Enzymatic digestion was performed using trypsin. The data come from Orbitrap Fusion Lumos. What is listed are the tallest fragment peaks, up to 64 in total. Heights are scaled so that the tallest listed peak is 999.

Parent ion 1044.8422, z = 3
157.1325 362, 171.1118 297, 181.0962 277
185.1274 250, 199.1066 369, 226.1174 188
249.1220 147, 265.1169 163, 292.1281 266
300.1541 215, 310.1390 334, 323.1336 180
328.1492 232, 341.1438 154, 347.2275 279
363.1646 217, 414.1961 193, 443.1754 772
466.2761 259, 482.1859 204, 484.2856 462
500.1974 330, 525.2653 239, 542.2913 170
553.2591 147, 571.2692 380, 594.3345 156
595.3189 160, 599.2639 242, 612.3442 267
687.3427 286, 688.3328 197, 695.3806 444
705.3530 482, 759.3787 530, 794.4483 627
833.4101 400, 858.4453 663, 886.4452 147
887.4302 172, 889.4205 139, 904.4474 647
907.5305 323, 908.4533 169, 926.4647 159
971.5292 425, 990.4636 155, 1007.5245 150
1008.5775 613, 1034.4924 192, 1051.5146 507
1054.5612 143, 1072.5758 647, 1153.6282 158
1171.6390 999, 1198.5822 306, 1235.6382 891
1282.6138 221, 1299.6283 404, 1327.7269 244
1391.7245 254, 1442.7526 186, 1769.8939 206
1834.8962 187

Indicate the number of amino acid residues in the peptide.
Its length is 27 residues.

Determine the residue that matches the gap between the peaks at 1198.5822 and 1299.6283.
The separation is 101.0461, consistent with threonine (T) at residue mass 101.0477.

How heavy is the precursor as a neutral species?
It is 3131.505 Da, since (m/z − 1.00728) × 3 gives that value.

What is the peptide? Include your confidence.
ALDNKYQAFFTPTEDGVYTIVM[Oxidation]QHTVK [high, 99%]

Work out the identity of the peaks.
1171.64 [y(10)-CH4SO]; 1235.64 [y(10)]; 443.18 [internal PTED]; 858.45 [y(7)]; 904.45 [b(8)]; 1072.58 [y(9)]; 794.45 [y(7)-CH4SO]; 1008.58 [y(9)-CH4SO]; 759.38 [y(6)]; 1051.51 [b(9)]; 705.35 [b(6)]; 484.29 [y(4)]; 695.38 [y(6)-CH4SO]; 971.53 [y(8)]; 1299.63 [b(11)]; 833.41 [b(7)]; 199.11 [internal TP]; 157.13 [a(2)]; 310.14 [internal PTE-H2O]; 500.20 [internal PTEDG]; 907.53 [y(8)-CH4SO]; 1198.58 [b(10)]; 171.11 [internal TP-CO]; 687.34 [b(6)-H2O]; 347.23 [y(3)]; 181.10 [internal TP-H2O]; 612.34 [y(5)]; 292.13 [internal YQ]; 466.28 [y(4)-H2O]; 1391.72 [y(12)]; 185.13 [b(2)]; 1327.73 [y(12)-CH4SO]; 599.26 [internal PTEDGV]; 525.27 [b(5)-NH3]; 328.15 [internal PTE]; 1282.61 [b(11)-NH3]; 363.16 [internal YQA]; 300.15 [b(3)]; 1769.89 [y(16)-CH4SO]; 688.33 [b(6)-NH3]; 414.20 [b(4)]; 1034.49 [b(9)-NH3]; 1442.75 [y(13)-CH4SO]; 542.29 [b(5)]; 908.45 [y(16)-H2O++]; 265.12 [internal YT]; 595.32 [y(5)-NH3]; 594.33 [y(5)-H2O]; 249.12 [internal FT]; 886.45 [b(8)-H2O]; 1054.56 [y(9)-H2O]